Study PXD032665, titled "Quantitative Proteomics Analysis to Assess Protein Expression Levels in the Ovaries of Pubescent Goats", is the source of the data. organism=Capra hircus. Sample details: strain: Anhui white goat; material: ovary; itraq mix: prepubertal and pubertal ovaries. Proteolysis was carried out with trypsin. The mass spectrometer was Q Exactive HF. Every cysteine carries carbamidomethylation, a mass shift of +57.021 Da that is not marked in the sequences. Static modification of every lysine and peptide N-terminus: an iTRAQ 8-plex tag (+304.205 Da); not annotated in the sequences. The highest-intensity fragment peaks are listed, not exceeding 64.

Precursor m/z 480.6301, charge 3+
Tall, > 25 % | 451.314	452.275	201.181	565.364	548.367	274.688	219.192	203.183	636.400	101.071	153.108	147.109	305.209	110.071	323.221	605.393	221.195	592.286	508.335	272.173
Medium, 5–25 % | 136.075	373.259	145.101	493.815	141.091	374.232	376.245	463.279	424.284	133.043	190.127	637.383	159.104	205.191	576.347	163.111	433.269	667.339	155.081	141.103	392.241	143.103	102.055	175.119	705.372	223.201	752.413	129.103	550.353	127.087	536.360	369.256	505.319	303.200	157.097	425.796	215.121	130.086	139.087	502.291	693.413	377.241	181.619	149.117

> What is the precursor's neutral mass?
M = (m/z − 1.00728) × 3 = 1438.868 Da.

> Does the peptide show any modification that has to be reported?
Negative.

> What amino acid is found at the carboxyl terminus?
The residue is lysine (K).

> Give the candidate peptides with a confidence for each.
FIAAQGPK
Match probability: 95%
Not ruled out: none

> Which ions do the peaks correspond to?
imm. Q (101.071), y2++ (274.688), y3++ (303.200), a1 (424.284), y1 (451.314), b1 (452.275), y2 (548.367), b2 (565.364), y3 (605.393), b3 (636.400)